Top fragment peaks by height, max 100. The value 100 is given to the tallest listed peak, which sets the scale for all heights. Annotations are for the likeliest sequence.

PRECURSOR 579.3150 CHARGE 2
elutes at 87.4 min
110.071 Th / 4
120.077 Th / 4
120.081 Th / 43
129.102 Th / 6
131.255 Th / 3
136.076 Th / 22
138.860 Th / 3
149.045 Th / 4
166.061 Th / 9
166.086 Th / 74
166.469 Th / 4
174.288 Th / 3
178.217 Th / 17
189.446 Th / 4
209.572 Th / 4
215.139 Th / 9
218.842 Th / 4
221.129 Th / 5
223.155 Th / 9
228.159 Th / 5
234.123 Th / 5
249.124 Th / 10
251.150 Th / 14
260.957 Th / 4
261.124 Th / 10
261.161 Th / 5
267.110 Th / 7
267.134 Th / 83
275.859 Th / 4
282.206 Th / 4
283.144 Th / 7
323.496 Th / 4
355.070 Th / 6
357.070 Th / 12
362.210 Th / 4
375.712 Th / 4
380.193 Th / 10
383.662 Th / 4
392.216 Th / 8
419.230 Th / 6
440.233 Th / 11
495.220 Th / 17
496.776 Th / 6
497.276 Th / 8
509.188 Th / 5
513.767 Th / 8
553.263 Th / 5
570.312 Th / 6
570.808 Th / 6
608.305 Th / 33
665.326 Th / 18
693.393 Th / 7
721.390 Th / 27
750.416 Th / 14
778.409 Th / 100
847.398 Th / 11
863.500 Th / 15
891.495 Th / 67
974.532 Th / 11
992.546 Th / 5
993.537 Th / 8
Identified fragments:
  166.086 y1 +F
  267.134 y2 +T
  251.150 b2 +IH
  380.193 b3 +E
  495.220 b4 +D
  608.305 b5 +L
  721.390 b6 +L
  778.409 b7 +G
  891.495 b8 +L
  992.546 b9 +T
  496.776 b9(2+)
  249.124 y2-H2O
  362.210 y3-H2O
  419.230 y4-H2O
  513.767 y9-H2O(2+)
  974.532 b9-H2O
  223.155 a2
  693.393 a6
  750.416 a7
  863.500 a8
  570.312 prec-H2O(2+)
  215.139 LT internal
  267.110 HE internal
  110.071 imm(H)
  120.081 imm(F)
Leading candidate: IHEDLLGLTF [confident, 99%]
Modified residues: none
Chemical formula: C54H84N12O16
Calculated monoisotopic mass: 1156.6128 Da
Share of listed intensity explained: 70%
Protein match: tRNA (uracil-5-)-methyltransferase homolog A (TRMT2A, Q8IZ69)
Order not shown by the fragments: I1-H2

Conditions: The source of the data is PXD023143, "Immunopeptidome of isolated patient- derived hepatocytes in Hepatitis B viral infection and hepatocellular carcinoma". The sample analysed here came from Homo sapiens. Experimental condition: extract: HLA-I bound peptides (immunoprecipitation). The peptides under study were measured in the absence of a protease digestion step. These are HCD spectra acquired on Orbitrap Fusion Lumos.